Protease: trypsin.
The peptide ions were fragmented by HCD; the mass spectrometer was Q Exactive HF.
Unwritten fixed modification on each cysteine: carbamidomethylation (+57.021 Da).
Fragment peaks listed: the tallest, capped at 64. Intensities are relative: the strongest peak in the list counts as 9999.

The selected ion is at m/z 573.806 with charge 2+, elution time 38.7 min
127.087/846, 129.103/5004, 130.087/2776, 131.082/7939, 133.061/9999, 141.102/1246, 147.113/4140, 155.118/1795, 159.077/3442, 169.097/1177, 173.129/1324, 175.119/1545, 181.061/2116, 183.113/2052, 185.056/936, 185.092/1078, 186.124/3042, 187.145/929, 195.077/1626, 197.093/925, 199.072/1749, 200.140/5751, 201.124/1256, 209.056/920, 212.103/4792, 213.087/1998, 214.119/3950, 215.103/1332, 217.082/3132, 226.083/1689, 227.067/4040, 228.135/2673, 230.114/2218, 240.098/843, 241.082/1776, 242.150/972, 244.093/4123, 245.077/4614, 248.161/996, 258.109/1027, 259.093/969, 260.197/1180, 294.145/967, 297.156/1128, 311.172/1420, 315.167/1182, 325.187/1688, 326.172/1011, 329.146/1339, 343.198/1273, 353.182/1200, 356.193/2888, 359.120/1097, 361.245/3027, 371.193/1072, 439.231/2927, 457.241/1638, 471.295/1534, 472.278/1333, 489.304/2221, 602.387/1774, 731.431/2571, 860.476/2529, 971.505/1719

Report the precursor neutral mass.
1145.597 Da, from (m/z − 1.00728) × 2.

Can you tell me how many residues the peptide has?
10 residues.

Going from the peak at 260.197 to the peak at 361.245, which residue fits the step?
Gap: 101.048 | Match: threonine (T) | Residue mass: 101.048

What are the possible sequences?
  SAQEEIQTLK [almost certain, 99%]

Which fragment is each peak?
y1-18 (129.103); y1-17 (130.087); a2 (131.082); y1 (147.113); b2 (159.077); y2 (260.197); internal IQT-18 (325.187); internal AQE (329.146); internal IQT (343.198); internal EIQ-18 (353.182); y3 (361.245); internal EIQ (371.193); y4-18 (471.295); y4-17 (472.278); y4 (489.304); y5 (602.387); y6 (731.431); y7 (860.476); y8-17 (971.505)

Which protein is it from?
Periplakin (Ppl, Q9R269), residues 913 to 922.